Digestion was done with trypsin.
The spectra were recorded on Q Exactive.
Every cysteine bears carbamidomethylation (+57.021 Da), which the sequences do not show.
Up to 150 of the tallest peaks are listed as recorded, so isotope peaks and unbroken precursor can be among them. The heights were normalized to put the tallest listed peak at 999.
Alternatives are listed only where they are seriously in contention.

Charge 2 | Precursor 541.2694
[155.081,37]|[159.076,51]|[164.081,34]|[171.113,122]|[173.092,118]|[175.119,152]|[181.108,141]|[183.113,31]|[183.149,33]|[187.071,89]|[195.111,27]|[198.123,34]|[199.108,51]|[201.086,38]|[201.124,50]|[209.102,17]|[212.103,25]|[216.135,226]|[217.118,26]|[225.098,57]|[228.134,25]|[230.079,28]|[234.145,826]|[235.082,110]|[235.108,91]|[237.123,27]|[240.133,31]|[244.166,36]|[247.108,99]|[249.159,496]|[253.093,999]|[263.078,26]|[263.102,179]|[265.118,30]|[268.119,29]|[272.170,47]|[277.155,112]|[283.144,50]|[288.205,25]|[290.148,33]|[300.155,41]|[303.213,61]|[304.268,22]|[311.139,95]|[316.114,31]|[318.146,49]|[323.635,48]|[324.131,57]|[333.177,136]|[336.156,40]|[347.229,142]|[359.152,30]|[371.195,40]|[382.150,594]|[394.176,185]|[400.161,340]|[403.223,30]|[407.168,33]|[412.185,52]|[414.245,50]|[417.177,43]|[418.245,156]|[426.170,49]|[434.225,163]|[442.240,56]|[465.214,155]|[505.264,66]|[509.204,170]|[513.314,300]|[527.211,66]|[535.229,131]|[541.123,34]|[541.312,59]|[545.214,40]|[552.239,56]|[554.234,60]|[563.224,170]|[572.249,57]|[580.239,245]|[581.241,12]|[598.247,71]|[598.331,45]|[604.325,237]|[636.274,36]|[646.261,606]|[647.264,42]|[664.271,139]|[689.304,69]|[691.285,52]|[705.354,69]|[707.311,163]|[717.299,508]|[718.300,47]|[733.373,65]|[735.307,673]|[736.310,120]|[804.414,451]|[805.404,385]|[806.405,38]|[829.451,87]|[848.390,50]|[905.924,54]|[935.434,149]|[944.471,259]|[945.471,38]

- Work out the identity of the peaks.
  y2 234.145, y3 347.229, y7 829.451, y8 944.471, b2 253.093, b3 400.161, b4 563.224, b5 664.271, b6 735.307, b7 848.390, y2-H2O 216.135, y2-NH3 217.118, y4-NH3 2+ 201.124, y6-NH3 2+ 333.177, b2-H2O 235.082, b3-H2O 382.150, b4-H2O 545.214, b5-H2O 646.261, b5-H2O 2+ 323.635, b6-H2O 717.299, b6-H2O 2+ 359.152, a2 225.098, a4 535.229, a5 636.274, a6 707.311, internal TA-H2O 155.081, internal TA 173.092, internal DF-CO 235.108, internal YT-CO 237.123, internal YT-H2O 247.108, internal DF 263.102, internal YT 265.118, internal FY-CO 283.144, internal FY 311.139, internal YTA-H2O 318.146, internal YTA 336.156, internal FYT-H2O 394.176, internal FYT 412.185, internal DFYT 527.211, b5-H2O isotope 647.264, b6-H2O isotope 718.300, b6 isotope 736.310, y8 isotope 945.471

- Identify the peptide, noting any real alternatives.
  HDFYTAISK
Confidence: 0.99

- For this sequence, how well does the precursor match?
  Theory gives m/z 541.2693; the error is then +0.2 ppm.